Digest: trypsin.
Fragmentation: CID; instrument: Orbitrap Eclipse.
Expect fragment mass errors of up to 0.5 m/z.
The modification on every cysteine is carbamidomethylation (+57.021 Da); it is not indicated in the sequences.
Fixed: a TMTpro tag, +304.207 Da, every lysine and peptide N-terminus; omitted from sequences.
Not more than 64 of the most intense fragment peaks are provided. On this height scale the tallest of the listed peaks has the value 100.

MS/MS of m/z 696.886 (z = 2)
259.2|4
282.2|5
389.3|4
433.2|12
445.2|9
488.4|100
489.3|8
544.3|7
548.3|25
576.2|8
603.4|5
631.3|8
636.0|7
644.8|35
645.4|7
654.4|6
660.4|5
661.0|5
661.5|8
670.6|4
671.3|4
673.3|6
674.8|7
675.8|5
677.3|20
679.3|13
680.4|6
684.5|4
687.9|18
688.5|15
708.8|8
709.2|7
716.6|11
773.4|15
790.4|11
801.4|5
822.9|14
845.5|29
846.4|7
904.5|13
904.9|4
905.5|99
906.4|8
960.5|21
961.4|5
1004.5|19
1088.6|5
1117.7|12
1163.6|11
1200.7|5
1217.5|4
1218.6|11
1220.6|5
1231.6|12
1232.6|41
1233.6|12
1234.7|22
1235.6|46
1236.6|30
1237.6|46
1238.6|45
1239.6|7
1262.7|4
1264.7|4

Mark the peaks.
389.3 = y3, 488.4 = y4, 603.4 = y5, 716.6 = y6, 845.5 = y7, 960.5 = y8, 433.2 = b1, 548.3 = b2, 677.3 = b3, 790.4 = b4, 905.5 = b5, 1004.5 = b6, 1117.7 = b7, 1218.6 = b8, 259.2 = y2-NH3, 660.4 = b3-NH3, 773.4 = b4-NH3, 1200.7 = b8-H2O, 687.9 = precursor-H2O++, 489.3 = y4 isotope, 846.4 = y7 isotope, 906.4 = b5 isotope, 961.4 = y8 isotope

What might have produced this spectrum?
1. QDEIDVLTR: 99%

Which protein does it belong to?
MoxR-like ATPase (KY5_3182, A0A291Q8S5), residues 192 to 200.